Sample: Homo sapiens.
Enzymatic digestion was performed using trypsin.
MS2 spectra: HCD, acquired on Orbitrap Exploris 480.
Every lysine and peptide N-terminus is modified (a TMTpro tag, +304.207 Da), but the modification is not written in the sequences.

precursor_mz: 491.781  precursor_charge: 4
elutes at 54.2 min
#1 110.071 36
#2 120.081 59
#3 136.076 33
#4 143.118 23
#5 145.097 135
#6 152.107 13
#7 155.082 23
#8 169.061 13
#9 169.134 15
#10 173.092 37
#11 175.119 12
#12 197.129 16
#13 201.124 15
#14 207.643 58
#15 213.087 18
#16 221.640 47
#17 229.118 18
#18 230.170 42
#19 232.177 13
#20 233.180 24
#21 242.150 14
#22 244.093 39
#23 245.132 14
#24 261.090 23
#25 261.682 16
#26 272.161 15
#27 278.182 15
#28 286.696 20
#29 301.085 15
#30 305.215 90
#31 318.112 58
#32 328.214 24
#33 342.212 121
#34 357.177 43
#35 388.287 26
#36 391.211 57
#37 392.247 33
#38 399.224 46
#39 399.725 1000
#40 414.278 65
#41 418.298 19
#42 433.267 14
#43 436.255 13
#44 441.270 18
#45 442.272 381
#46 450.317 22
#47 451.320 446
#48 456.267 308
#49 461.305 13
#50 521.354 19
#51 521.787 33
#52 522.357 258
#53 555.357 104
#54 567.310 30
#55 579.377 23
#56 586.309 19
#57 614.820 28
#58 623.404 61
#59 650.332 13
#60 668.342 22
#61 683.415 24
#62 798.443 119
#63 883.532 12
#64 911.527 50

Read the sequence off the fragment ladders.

Precursor m/z 491.781 at 4+ works out to 1963.095 Da neutral mass.

Start at 19.018 (water plus a proton) and follow the y series from the C-terminus:
y1 451.320: +432.302 = K(+304.21)
y2 522.357: +71.037 = A
y3 623.404: +101.047 = T
Between the last y ion and the whole peptide (MH+): 1340.70 = a gap of unknown composition

Start at 1.007 (a proton) and follow the b series from the N-terminus:
b1 442.272: +441.265 = H with the terminal +304.21
b2 555.357: +113.085 = L/I
b3 683.415: +128.058 = Q
b4 798.443: +115.028 = D
b5 911.527: +113.084 = L/I

Given the precursor mass, the b ion at 911.527 and the y ion at 623.404 break bonds that are 430.18 apart: a gap of unknown composition

Together the steps give HLQDL(430.18 Da)TAK, with each open stretch written as its mass. Read L as L or I.

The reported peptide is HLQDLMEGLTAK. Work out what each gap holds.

The gap of 430.18 is MEGL, calculated 430.189.
The peptide's calculated mass is 1963.106 Da.

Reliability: confident, 99%
Ions assigned:
110.071	imm H
145.097	internal TA-CO
155.082	internal TA-H2O
173.092	internal TA
201.124	internal DL-CO
221.640	b1²⁺
229.118	internal DL
242.150	internal LQ
244.093	internal QD
245.132	internal LM
261.090	internal ME
261.682	y2²⁺
272.161	internal GLT
278.182	b2²⁺
305.215	whole tag
318.112	internal MEG
342.212	b3²⁺
357.177	internal LQD
391.211	b4-NH3²⁺
399.725	b4²⁺
414.278	a1
442.272	b1
451.320	y1
456.267	b5²⁺
521.787	b6²⁺
522.357	y2
555.357	b2
586.309	b7²⁺
614.820	b8²⁺
623.404	y3
683.415	b3
798.443	b4
883.532	a5
911.527	b5